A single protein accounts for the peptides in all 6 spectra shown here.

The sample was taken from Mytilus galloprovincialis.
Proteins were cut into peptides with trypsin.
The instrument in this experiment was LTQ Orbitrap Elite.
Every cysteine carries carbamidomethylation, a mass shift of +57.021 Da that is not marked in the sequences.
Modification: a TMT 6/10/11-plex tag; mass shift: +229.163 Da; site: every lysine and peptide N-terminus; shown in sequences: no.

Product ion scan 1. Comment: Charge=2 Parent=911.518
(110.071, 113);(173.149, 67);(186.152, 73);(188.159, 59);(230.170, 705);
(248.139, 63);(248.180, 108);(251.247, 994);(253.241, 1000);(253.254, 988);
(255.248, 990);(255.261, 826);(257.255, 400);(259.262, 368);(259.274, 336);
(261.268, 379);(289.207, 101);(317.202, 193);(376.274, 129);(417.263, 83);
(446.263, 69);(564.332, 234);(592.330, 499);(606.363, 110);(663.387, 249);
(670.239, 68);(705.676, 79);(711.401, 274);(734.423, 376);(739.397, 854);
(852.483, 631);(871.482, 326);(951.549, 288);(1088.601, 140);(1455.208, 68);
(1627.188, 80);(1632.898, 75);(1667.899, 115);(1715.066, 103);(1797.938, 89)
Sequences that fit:
  SQFFIVHAGTEK - near certain, 99%
Annotation: b4 (739.40); intact tag (230.17); b5 (852.48); b3 (592.33); y5 (734.42); y6 (871.48); b6 (951.55); a4 (711.40); y4 (663.39); a3 (564.33); b1 (317.20); b7 (1088.60); y1 (376.27); immonium H (110.07); y3 (606.36); a1 (289.21); a2 (417.26)

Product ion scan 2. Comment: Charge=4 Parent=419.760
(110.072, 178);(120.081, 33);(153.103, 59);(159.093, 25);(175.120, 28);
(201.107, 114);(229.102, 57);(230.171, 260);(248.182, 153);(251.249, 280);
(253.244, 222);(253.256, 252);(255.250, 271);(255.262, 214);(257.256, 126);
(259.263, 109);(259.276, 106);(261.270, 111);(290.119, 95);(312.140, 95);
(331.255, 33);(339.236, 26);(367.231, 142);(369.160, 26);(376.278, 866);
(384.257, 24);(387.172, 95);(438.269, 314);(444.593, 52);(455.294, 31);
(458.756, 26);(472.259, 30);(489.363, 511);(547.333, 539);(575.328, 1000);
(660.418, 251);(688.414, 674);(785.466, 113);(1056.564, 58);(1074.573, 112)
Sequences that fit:
  HAHLPMTGLLK - near certain, 99%
Annotation: b3 (575.33); y1 (376.28); b4 (688.41); a3 (547.33); y2 (489.36); b2 (438.27); intact tag (230.17); a4 (660.42); immonium H (110.07); b1 (367.23); internal PM-CO (201.11); b5 (785.47); b8 (1074.57); internal MTG (290.12); internal PMTG (387.17); b8-H2O (1056.56); internal PM (229.10); a1 (339.24); b6(2+) (458.76)

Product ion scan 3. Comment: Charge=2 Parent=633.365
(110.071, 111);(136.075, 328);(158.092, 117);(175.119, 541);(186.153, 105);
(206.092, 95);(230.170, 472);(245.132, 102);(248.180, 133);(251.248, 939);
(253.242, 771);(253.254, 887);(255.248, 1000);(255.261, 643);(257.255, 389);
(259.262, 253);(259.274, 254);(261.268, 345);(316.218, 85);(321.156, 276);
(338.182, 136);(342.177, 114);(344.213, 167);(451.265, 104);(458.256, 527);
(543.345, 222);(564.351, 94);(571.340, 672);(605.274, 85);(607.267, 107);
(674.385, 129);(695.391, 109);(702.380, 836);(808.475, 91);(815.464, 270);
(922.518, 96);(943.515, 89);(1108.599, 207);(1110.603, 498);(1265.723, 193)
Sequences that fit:
  NNLMILYR - near certain, 99%
Annotation: b4 (702.38); b3 (571.34); y1 (175.12); b2 (458.26); intact tag (230.17); immonium Y (136.08); y2-NH3 (321.16); b5 (815.46); a3 (543.35); precursor (1265.72); b1 (344.21); y2 (338.18); a4 (674.39); y1-NH3 (158.09); y5 (695.39); y3 (451.27); y7 (922.52); y4 (564.35); y6 (808.48); a1 (316.22)

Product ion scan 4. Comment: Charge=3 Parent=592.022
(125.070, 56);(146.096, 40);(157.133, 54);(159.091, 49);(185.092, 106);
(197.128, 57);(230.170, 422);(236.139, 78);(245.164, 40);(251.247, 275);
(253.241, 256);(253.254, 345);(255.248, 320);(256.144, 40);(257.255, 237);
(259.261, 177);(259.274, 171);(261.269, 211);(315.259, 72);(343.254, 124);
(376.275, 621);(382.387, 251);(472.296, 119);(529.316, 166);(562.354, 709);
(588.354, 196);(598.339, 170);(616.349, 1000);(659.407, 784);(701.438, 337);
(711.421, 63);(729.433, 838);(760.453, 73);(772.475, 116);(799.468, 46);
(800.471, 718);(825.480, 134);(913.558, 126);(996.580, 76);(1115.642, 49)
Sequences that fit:
  IEGSLALTTPWK - near certain, 99%
Annotation: b4 (616.35); b5 (729.43); y3 (659.41); b6 (800.47); y2 (562.35); y1 (376.28); intact tag (230.17); a5 (701.44); a4 (588.35); b4-H2O (598.34); b3 (529.32); b7 (913.56); b1 (343.25); b2 (472.30); a6 (772.48); y4 (760.45); a1 (315.26); b5-H2O (711.42); immonium W (159.09); b9 (1115.64)

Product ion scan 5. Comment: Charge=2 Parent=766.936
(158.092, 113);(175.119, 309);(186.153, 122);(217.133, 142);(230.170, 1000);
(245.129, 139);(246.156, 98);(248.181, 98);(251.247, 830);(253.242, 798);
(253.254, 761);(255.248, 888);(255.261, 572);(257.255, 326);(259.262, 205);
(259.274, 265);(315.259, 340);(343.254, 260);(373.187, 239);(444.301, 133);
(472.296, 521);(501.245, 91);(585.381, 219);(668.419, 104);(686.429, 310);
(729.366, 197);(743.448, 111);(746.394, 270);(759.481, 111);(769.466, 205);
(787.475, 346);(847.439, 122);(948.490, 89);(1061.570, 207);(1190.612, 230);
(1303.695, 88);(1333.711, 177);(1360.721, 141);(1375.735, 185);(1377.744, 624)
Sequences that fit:
  LELTTPFQQAR - near certain, 99%
Annotation: intact tag (230.17); b2 (472.30); b5 (787.48); a1 (315.26); b4 (686.43); y1 (175.12); y6 (746.39); b1 (343.25); internal PFQ (373.19); y10 (1190.61); b3 (585.38); y9 (1061.57); b5-H2O (769.47); y6-NH3 (729.37); a2 (444.30); y7 (847.44); y1-NH3 (158.09); a5 (759.48); b4-H2O (668.42); y2 (246.16); internal PFQQ (501.25); y8 (948.49)

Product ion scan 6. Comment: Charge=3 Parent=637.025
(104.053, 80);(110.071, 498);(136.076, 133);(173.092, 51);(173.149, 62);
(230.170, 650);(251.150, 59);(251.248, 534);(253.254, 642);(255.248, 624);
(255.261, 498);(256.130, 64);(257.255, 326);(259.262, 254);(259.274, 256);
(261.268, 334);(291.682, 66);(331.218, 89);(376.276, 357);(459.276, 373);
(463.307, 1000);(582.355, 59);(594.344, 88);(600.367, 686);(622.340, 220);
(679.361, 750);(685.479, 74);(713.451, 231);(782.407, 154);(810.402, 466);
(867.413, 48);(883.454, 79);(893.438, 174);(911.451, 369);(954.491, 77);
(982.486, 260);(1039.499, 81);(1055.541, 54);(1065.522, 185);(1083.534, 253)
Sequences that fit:
  TQYGMTATILHSK - near certain, 99%
Annotation: y2 (463.31); b4 (679.36); y3 (600.37); intact tag (230.17); immonium H (110.07); b5 (810.40); b2 (459.28); b6 (911.45); y1 (376.28); b7 (982.49); b8 (1083.53); y4 (713.45); b3 (622.34); b8-H2O (1065.52); b6-H2O (893.44); a5 (782.41); immonium Y (136.08); b1 (331.22); a3 (594.34); immonium M (104.05); a6 (883.45); a7 (954.49); y3-H2O(2+) (291.68); internal LH (251.15); y3-H2O (582.36); a8 (1055.54); internal TA (173.09)

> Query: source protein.
Vitellogenin domain-containing protein (MGAL_10B068583, A0A8B6DJL7).